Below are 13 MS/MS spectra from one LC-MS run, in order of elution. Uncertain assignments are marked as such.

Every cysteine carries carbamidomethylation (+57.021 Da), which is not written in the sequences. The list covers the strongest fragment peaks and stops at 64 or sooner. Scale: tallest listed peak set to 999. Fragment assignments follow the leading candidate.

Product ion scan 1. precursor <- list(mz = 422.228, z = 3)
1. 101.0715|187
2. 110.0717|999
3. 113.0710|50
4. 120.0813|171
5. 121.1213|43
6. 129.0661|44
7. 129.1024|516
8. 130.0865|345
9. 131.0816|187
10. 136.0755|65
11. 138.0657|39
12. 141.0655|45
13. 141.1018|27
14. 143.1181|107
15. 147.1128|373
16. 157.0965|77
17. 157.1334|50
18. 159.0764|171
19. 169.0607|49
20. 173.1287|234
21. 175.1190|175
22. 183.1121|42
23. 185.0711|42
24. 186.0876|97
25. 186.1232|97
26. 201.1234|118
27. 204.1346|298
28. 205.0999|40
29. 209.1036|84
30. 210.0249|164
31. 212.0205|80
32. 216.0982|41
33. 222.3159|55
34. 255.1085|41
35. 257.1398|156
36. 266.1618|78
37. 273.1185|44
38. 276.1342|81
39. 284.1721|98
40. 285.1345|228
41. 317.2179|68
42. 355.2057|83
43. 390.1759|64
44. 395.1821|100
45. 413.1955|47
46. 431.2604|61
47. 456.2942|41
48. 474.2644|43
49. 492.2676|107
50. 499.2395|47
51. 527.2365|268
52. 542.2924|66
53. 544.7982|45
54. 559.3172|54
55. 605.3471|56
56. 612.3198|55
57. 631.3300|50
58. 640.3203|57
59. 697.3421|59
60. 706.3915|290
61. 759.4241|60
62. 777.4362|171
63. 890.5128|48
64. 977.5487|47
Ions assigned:
110.0717  imm(H)
129.1024  y1-H2O
130.0865  y1-NH3
131.0816  a2
141.0655  b2-H2O
147.1128  y1
159.0764  b2
266.1618  y2-H2O
284.1721  y2
355.2057  y3
492.2676  y4
544.7982  y10-H2O++
605.3471  y5
706.3915  y6
759.4241  y7-H2O
777.4362  y7
890.5128  y8
977.5487  y9
Likeliest peptide: TGQ[+0.9840]SLATLHAHK
Assignment confidence: moderate
Competing matches: TGQSLATLHAHK at M+1 (very low)
The extra dalton could be deamidation or an isotope peak.
Protein: pre-mRNA 3' end processing protein WDR33 (WDR33, Q9C0J8)

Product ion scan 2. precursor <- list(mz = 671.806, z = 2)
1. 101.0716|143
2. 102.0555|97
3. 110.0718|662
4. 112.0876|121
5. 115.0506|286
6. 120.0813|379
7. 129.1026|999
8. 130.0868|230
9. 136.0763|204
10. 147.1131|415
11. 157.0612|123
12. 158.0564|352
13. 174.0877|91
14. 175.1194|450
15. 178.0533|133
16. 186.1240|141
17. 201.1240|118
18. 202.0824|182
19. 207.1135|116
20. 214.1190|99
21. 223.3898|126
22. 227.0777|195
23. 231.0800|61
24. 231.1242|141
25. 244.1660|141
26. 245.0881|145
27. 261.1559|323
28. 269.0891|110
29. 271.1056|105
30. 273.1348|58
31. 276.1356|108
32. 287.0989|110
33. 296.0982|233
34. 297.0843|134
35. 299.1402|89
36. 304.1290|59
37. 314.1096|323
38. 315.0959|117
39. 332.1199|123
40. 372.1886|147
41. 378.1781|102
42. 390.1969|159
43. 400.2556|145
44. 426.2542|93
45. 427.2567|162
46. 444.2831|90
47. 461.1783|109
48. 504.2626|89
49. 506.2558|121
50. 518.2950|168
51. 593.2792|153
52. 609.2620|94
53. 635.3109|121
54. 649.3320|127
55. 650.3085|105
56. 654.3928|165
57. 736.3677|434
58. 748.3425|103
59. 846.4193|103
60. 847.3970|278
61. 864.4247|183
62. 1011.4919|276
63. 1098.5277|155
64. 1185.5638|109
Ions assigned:
101.0716  imm(Q)
102.0555  imm(E)
120.0813  imm(F)
129.1026  y1-H2O
130.0868  y1-NH3
147.1131  y1
158.0564  b1
227.0777  b2-H2O
245.0881  b2
261.1559  y2
276.1356  int. FQ
304.1290  a3
314.1096  b3-H2O
315.0959  b3-NH3
332.1199  b3
372.1886  y3-H2O
390.1969  y3
461.1783  b4-H2O
506.2558  y8++
518.2950  y4
593.2792  y10++
649.3320  y5
736.3677  y6
846.4193  y7-H2O
847.3970  y7-NH3
864.4247  y7
1011.4919  y8
1098.5277  y9
1185.5638  y10
Likeliest peptide: [+43.0058]-NSSFQSMKENK
Assignment confidence: very high
Modified residues: carbamylation on the N-terminus; Protein: Sulfotransferase 2A1 (SULT2A1, Q06520)

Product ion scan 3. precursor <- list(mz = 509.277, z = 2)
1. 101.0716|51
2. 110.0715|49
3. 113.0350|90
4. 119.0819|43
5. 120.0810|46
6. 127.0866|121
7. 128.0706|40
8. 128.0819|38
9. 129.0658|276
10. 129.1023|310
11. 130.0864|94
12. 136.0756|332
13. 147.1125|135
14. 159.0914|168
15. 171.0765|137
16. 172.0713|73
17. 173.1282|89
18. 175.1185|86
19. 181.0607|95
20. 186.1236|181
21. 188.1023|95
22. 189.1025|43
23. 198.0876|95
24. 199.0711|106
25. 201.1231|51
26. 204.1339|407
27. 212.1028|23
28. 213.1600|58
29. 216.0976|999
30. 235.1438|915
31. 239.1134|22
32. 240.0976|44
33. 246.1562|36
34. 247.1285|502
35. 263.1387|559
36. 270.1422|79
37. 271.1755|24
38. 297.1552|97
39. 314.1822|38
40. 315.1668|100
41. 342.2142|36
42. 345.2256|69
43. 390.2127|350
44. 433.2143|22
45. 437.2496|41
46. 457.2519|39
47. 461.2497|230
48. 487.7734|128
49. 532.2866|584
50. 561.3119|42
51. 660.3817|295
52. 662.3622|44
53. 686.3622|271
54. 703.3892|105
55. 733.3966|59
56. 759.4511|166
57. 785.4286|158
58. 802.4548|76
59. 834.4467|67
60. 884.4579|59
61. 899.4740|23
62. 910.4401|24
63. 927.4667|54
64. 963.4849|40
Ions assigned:
129.1023  y1-H2O
130.0864  y1-NH3
147.1125  y1
159.0914  imm(W)
186.1236  y2-H2O
188.1023  a2
198.0876  b2-H2O
199.0711  b2-NH3
204.1339  y2
216.0976  b2
271.1755  int. VK[+43.0058]
297.1552  b3-H2O
314.1822  int. K[+43.0058]AA
315.1668  b3
342.2142  int. VK[+43.0058]A
390.2127  y3
461.2497  y4
532.2866  y5
686.3622  y6-NH3
703.3892  y6
785.4286  y7-NH3
802.4548  y7
899.4740  y8-NH3
Likeliest peptide: TNVK[+43.0058]AAWGK
Assignment confidence: very high
Modified residues: carbamylation on K4; Protein: Hemoglobin subunit alpha (HBA1, P69905)

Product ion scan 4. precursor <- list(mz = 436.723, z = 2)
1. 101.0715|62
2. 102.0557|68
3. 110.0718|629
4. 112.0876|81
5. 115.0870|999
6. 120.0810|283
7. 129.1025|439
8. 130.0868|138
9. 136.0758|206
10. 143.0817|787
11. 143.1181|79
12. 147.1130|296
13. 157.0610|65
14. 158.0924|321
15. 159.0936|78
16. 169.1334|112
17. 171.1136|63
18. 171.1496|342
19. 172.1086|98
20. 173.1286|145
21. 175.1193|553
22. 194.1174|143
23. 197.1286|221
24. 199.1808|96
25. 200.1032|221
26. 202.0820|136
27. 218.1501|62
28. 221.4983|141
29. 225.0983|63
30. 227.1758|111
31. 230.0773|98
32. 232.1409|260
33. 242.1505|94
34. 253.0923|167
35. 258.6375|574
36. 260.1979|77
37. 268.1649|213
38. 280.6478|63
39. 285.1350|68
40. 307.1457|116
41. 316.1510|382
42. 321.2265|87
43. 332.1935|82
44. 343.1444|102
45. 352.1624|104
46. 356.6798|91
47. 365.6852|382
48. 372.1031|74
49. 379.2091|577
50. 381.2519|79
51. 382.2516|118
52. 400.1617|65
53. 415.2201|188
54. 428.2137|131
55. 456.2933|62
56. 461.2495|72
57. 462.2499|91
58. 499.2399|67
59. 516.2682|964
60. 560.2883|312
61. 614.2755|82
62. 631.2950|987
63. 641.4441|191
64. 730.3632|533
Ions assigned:
110.0718  imm(H)
112.0876  imm(R-NH3)
115.0870  a1
120.0810  imm(F)
143.0817  b1
158.0924  y1-NH3
159.0936  y1-NH3 M+1
175.1193  y1
225.0983  int. DH-CO
232.1409  y2
242.1505  b2
253.0923  int. DH
258.6375  y4++
285.1350  int. HF
307.1457  y5-H2O++
316.1510  y5++
352.1624  int. VDH
356.6798  y6-H2O++
365.6852  y6++
379.2091  y3
400.1617  int. DHF
428.2137  precursor-NH3++
499.2399  y4-NH3
516.2682  y4
631.2950  y5
730.3632  y6
Likeliest peptide: [+43.0058]-VVDHFGR
Assignment confidence: very high
Modified residues: carbamylation on the N-terminus; Protein: 15-hydroxyprostaglandin dehydrogenase [NAD(+)] (HPGD, P15428)

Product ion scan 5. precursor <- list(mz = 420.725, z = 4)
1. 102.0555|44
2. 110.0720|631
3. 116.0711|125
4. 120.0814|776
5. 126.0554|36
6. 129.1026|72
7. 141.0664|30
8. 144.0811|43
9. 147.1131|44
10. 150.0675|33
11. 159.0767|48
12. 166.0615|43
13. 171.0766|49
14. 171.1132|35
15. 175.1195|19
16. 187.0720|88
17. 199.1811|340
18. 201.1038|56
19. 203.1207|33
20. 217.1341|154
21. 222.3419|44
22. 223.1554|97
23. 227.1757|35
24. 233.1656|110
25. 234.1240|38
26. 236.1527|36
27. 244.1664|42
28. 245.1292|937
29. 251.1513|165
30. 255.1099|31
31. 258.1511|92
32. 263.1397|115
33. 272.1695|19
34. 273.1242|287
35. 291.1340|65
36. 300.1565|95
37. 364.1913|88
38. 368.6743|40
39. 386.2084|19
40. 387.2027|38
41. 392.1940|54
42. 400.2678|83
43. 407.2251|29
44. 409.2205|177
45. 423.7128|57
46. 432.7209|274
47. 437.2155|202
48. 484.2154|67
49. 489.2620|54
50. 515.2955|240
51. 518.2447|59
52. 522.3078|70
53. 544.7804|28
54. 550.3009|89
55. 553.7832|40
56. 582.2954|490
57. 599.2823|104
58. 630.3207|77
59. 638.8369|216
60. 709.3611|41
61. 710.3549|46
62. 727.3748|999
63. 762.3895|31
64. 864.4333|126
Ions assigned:
102.0555  imm(E)
110.0720  imm(H)
116.0711  a1
120.0814  imm(F)
129.1026  y1-H2O
147.1131  y1
159.0767  int. GE-CO
171.1132  int. IG
187.0720  int. GE
199.1811  int. II-CO
223.1554  int. LH-CO
227.1757  int. II
244.1664  y2
251.1513  int. LH
258.1511  y4++
263.1397  a2
273.1242  b2-H2O
291.1340  b2
300.1565  int. IGE
364.1913  y6++
386.2084  b3-H2O
400.2678  y3
423.7128  y7-H2O++
432.7209  y7++
437.2155  int. GELH
484.2154  int. PDDR
489.2620  y8++
515.2955  y4
544.7804  y9-H2O++
553.7832  y9++
582.2954  y10++
630.3207  y5
638.8369  y11++
709.3611  y6-H2O
710.3549  y6-NH3
727.3748  y6
864.4333  y7
Likeliest peptide: [+42.0106]-TFIIGELHPDDRPK
Assignment confidence: very high
Modified residues: acetylation on the N-terminus; Protein: Cytochrome b5 (CYB5A, P00167)

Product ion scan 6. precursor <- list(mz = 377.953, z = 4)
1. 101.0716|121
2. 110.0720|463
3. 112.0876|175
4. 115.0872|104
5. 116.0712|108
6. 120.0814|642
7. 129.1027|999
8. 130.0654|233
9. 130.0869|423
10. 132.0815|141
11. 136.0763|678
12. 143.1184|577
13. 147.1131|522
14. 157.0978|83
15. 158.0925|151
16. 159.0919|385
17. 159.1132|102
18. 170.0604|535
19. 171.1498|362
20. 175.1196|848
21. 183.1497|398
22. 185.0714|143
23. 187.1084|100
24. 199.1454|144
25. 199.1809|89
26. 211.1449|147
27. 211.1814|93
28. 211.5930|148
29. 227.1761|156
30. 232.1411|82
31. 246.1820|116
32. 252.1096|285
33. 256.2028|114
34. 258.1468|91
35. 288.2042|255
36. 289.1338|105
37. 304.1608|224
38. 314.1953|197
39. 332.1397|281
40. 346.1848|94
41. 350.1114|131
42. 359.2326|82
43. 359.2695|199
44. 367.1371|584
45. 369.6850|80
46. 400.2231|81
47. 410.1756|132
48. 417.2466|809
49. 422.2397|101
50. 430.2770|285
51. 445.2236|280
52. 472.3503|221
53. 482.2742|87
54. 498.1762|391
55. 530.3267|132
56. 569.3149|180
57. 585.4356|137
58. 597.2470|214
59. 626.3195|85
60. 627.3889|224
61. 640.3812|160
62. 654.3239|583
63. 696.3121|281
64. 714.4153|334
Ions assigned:
110.0720  imm(H)
112.0876  imm(R-NH3)
158.0925  y1-NH3
175.1196  y1
252.1096  b2
304.1608  y2
314.1953  y5++
350.1114  b3-NH3
367.1371  b3
400.2231  y3-NH3
417.2466  y3
498.1762  b4
530.3267  y4
597.2470  b5
627.3889  y5
696.3121  b6
714.4153  y6
Likeliest peptide: NHDMVVVSPILER
Assignment confidence: very high
Modified residues: none; Protein: Beta-ureidopropionase (UPB1, Q9UBR1)

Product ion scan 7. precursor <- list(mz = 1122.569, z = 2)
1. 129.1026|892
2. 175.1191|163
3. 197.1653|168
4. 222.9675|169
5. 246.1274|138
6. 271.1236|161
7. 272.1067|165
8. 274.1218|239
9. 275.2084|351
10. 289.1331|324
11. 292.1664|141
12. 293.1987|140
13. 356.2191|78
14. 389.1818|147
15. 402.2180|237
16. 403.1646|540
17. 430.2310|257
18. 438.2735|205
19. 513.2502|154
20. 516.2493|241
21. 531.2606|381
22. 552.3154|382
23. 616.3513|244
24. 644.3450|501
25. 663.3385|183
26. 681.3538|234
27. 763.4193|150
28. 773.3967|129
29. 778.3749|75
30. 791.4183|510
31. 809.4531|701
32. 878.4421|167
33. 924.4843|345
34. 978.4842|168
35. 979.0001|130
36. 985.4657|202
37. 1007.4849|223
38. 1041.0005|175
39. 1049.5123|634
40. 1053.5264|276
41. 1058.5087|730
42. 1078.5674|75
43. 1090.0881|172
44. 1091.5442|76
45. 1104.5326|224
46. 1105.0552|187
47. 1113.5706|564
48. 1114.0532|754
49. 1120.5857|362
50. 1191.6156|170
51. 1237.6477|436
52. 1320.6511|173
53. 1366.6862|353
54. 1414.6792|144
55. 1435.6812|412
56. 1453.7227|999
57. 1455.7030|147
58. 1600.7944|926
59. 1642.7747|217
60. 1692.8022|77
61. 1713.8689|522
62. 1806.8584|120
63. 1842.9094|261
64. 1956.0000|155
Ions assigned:
129.1026  y1-H2O
246.1274  int. CL-CO
271.1236  b2-H2O
272.1067  b2-NH3
274.1218  int. CL
275.2084  y2
289.1331  b2
292.1664  int. YK
356.2191  int. LEL
402.2180  b3
403.1646  int. CLE
438.2735  y3
513.2502  b4-H2O
516.2493  int. CLEL
531.2606  b4
552.3154  y4
616.3513  a5
644.3450  b5
663.3385  y5-H2O
681.3538  y5
763.4193  a6
773.3967  b6-H2O
791.4183  b6
809.4531  y6
878.4421  b7
924.4843  y7
985.4657  b16++
1007.4849  b8
1041.0005  b17-NH3++
1049.5123  b17++
1053.5264  y8
1058.5087  y17++
1113.5706  precursor-H2O++
1114.0532  precursor-NH3++
1120.5857  b9
1191.6156  b10
1237.6477  y10
1320.6511  b11
1366.6862  y11
1435.6812  b12
1453.7227  y12
1600.7944  y13
1692.8022  b14
1713.8689  y14
1806.8584  b15
1842.9094  y15
1956.0000  y16
Likeliest peptide: KCLELFSELAEDKENYKK
Assignment confidence: very high
Modified residues: only the fixed ones; Protein: Heat shock protein HSP 90-beta (HSP90AB1, P08238)

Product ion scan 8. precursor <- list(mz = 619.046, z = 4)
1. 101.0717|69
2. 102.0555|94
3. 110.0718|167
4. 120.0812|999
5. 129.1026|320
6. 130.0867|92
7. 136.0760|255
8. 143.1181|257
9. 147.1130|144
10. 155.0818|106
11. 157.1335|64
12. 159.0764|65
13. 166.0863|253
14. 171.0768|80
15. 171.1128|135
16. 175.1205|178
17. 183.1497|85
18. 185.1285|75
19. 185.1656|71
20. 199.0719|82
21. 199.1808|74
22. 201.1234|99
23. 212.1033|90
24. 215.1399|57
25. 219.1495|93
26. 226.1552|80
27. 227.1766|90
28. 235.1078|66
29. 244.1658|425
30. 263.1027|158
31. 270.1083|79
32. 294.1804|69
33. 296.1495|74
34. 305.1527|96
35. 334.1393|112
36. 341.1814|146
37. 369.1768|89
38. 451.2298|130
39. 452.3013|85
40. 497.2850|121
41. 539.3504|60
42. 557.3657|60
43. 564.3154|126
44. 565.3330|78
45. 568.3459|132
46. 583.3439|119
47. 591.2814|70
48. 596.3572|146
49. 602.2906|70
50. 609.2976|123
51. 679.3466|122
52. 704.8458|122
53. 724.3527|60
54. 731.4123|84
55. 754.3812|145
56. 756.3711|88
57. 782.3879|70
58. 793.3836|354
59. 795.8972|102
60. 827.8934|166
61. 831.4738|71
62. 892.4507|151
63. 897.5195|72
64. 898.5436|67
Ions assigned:
102.0555  a1
110.0718  imm(H)
120.0812  imm(F)
129.1026  y1-H2O
130.0867  y1-NH3
136.0760  imm(Y)
147.1130  y1
199.0719  b2-H2O
226.1552  y2-H2O
244.1658  y2
270.1083  b3-H2O
334.1393  int. FDA
369.1768  b4-H2O
568.3459  y5
704.8458  y12++
731.4123  y6
754.3812  y13++
795.8972  y14-CH4SO++
827.8934  y14++
Likeliest peptide: ESAVFDAVM[+15.9949]VCSGHHVYPNLPK
Assignment confidence: high
Modified residues: oxidation on M9; Protein: Flavin-containing monooxygenase 3 (FMO3, P31513)

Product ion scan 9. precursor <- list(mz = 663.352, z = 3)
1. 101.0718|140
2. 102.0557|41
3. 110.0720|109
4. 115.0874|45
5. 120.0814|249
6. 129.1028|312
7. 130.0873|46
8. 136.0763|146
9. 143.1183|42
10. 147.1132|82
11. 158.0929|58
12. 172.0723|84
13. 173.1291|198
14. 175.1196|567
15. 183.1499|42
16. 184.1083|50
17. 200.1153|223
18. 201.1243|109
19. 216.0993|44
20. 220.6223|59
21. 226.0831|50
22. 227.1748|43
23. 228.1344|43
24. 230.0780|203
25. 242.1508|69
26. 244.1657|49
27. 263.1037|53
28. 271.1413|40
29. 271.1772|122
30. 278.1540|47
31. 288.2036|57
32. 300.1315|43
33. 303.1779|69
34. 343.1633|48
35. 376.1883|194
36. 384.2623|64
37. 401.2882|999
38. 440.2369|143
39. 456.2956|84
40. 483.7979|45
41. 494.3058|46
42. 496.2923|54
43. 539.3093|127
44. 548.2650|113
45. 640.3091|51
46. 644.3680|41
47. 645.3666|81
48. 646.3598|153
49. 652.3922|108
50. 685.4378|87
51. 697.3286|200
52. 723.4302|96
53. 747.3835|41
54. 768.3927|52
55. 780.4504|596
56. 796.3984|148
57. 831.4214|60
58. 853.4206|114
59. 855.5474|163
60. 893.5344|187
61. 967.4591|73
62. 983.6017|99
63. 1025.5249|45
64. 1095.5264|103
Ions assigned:
101.0718  imm(Q)
110.0720  imm(H)
158.0929  y1-NH3
172.0723  int. GN
175.1196  y1
200.1153  b1
220.6223  y3++
242.1508  int. QL
271.1413  int. VGN
300.1315  int. GNQ
303.1779  y2
440.2369  y3
539.3093  y4
548.2650  b10++
640.3091  b5
652.3922  y5
697.3286  b6
723.4302  y6
780.4504  y7
796.3984  b7
853.4206  b8
893.5344  y8
967.4591  b9
1095.5264  b10
Likeliest peptide: [+43.0058]-RPLDDGVGNQLGALVHQR
Assignment confidence: very high
Modified residues: carbamylation on the N-terminus; Protein: Far upstream element-binding protein 3 (FUBP3, Q96I24)

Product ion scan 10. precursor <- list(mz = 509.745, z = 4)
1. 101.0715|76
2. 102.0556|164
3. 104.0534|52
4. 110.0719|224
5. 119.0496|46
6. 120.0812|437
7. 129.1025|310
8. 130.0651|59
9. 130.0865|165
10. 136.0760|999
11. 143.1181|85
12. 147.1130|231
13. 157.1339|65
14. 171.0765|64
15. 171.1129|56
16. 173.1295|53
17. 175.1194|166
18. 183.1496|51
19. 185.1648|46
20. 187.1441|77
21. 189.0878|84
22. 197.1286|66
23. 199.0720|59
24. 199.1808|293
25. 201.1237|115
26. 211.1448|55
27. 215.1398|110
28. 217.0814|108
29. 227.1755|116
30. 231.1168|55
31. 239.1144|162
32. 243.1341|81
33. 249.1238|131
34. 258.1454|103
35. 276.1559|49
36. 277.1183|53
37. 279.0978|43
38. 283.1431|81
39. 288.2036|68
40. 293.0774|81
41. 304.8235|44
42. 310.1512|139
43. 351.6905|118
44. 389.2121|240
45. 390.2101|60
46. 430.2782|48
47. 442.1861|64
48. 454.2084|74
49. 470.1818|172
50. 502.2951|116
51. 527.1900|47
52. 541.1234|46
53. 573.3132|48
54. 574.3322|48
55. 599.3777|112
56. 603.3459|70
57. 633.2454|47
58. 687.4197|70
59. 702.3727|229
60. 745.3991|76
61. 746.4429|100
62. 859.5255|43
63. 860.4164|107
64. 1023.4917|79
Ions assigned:
102.0556  imm(E)
110.0719  imm(H)
120.0812  imm(F)
129.1025  y1-H2O
130.0865  y1-NH3
136.0760  imm(Y)
147.1130  y1
183.1496  int. PL-CO
199.1808  int. LL-CO
211.1448  int. PL
215.1398  int. LE-CO
227.1755  int. LL
239.1144  b2
243.1341  int. LE
258.1454  y2-H2O
276.1559  y2
279.0978  int. YN[+0.9840]
310.1512  b3
442.1861  a4
470.1818  b4
599.3777  y5
633.2454  b5
746.4429  y6
859.5255  y7
Likeliest peptide: THACYEYN[+0.9840]HIFPLLEK
Assignment confidence: very high
Modified residues: deamidation on N8; Protein: Phenylalanine-4-hydroxylase (PAH, P00439)

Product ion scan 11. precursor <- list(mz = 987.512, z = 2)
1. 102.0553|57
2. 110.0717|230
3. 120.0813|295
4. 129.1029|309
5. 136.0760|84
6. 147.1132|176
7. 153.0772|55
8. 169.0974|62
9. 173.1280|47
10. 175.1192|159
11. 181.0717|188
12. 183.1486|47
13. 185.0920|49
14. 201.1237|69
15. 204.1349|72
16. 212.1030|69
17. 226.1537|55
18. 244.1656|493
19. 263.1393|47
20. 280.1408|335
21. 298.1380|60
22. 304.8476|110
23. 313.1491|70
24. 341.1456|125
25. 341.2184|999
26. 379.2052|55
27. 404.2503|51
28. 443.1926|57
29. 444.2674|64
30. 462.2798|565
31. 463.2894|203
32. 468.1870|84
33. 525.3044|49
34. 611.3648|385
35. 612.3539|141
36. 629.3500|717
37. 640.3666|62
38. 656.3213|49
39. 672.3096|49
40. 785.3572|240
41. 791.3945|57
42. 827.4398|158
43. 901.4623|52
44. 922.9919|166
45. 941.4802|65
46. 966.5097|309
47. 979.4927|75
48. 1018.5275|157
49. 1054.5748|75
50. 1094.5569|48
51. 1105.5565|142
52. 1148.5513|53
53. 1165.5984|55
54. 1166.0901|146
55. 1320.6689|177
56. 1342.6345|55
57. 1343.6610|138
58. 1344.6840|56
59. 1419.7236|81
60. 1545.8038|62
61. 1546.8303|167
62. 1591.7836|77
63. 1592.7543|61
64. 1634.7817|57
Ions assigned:
102.0553  a1
110.0717  imm(H)
120.0813  imm(F)
129.1029  y1-H2O
147.1132  y1
226.1537  y2-H2O
244.1656  y2
298.1380  b3
313.1491  int. PAGS
341.2184  y3
525.3044  int. PAGSIV
791.3945  b8
827.4398  y7
922.9919  y17++
941.4802  y8
1054.5748  y9
1165.5984  y10-H2O
1320.6689  y11
1419.7236  y12
Likeliest peptide: [+42.0106]-SPAGSIVHELNPNFQPPK
Assignment confidence: very high
Modified residues: acetylation on the N-terminus; Protein: Asparagine--tRNA ligase, cytoplasmic (NARS1, O43776)

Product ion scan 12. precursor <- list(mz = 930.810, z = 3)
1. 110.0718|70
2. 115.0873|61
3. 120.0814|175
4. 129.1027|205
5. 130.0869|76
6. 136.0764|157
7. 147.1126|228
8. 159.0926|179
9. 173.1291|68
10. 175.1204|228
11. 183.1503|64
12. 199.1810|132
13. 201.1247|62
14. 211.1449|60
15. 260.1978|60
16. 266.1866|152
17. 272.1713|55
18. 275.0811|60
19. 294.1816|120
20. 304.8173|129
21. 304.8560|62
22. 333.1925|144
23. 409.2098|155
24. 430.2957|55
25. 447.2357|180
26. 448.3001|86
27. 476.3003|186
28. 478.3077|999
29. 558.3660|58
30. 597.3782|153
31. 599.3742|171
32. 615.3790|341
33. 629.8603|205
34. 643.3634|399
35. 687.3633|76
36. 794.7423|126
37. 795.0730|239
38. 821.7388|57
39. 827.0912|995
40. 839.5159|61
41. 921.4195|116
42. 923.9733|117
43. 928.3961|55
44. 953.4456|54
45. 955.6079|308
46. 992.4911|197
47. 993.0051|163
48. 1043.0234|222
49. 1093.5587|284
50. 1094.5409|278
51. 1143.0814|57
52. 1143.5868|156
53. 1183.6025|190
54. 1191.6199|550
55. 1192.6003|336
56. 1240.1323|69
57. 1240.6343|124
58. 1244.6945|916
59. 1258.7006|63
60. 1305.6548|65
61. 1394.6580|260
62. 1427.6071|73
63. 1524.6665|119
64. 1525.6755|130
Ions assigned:
110.0718  imm(H)
175.1204  y1
294.1816  int. PPV
409.2098  b4
478.3077  y8++
629.8603  y11++
687.3633  y12++
827.0912  y22+++
923.9733  y16++
955.6079  y8
992.4911  y17++
1043.0234  y18++
1093.5587  y19++
1143.0814  y20++
1191.6199  y21++
1240.1323  y22++
1240.6343  y22++ M+1
1258.7006  y11
Likeliest peptide: [-17.0265]-QSLPPVTTHNMIDDSTDPILSTIRR
Assignment confidence: high
Modified residues: cyclisation to pyroglutamate on the N-terminus; Protein: Glycogen [starch] synthase, liver (GYS2, P54840)

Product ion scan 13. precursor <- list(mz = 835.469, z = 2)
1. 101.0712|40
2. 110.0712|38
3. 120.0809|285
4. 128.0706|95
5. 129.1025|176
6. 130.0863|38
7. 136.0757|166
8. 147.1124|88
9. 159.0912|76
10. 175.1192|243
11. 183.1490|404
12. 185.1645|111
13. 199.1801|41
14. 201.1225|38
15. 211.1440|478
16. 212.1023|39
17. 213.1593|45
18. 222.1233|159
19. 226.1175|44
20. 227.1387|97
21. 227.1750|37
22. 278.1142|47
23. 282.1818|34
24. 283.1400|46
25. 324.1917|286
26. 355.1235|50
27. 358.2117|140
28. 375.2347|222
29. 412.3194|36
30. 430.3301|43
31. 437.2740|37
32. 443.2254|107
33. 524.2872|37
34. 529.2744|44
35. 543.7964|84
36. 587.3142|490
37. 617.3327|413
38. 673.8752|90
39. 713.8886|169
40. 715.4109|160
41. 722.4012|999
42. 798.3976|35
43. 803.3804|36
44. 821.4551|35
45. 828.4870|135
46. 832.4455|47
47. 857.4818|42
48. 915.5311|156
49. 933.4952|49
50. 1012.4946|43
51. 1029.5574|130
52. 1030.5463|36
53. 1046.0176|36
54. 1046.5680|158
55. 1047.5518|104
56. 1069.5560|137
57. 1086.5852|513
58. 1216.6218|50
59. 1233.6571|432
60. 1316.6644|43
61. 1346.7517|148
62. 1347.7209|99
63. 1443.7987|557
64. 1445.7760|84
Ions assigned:
120.0809  imm(F)
175.1192  y1
183.1490  int. IP-CO
201.1225  int. SL
211.1440  int. IP
227.1387  b2
324.1917  b3
358.2117  y3-NH3
375.2347  y3
437.2740  b4
529.2744  int. PLFGN
543.7964  y10++
587.3142  y5
617.3327  y11++
673.8752  y12++
713.8886  y13-NH3++
715.4109  y6
722.4012  y13++
828.4870  y7
915.5311  y8
1029.5574  y9
1069.5560  y10-NH3
1086.5852  y10
1216.6218  y11-NH3
1233.6571  y11
1346.7517  y12
1443.7987  y13
Likeliest peptide: [+42.0106]-AIPLFGNSLKPDSLR
Assignment confidence: very high
Modified residues: acetylation on the N-terminus; Protein: Aldo-keto reductase family 7 member A3 (AKR7A3, O95154)

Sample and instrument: Species sampled: Homo sapiens. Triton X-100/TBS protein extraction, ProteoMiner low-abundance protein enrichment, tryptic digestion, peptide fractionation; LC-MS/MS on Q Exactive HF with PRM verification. The sample: material: liver tissue; method: LC-MS/MS, Q Exactive HF. Protein digestion was performed with trypsin. How were the ions fragmented? By HCD.